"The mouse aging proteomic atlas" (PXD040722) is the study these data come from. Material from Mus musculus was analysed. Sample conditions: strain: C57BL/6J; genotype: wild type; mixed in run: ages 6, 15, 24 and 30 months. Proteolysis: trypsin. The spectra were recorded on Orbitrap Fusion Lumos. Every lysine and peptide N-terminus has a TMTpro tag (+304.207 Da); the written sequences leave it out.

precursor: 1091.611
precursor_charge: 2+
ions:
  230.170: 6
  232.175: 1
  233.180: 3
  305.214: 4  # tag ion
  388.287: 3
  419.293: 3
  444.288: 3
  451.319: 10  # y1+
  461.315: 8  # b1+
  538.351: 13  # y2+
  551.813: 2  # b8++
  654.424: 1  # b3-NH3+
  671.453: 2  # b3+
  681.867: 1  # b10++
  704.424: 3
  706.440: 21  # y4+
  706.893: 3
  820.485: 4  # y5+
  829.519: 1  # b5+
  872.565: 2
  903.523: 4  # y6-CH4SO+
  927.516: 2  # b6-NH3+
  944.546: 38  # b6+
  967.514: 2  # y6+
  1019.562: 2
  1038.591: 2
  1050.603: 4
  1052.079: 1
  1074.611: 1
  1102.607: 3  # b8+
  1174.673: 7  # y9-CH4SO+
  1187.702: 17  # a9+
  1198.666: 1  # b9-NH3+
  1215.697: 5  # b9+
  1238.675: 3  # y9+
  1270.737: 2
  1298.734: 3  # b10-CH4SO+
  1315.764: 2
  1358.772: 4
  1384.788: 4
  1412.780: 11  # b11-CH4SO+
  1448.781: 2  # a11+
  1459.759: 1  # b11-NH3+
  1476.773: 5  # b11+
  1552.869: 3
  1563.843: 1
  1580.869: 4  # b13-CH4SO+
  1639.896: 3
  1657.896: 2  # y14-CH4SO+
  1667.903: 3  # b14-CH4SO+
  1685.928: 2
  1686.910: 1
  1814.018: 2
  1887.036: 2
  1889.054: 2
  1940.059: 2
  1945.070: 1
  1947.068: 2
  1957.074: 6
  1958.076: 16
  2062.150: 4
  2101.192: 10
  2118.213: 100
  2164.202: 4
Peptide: RPISADSAIM[+15.9949]NPASK, 99%
Modified residues: oxidation on M10 | Chemical formula: C81[13C]14H162N22[15N]4O29S | Theoretical neutral mass: 2181.2073 Da | Cleavages seen: 10 of 14 | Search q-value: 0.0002 | Neutral mass: 2181.207 Da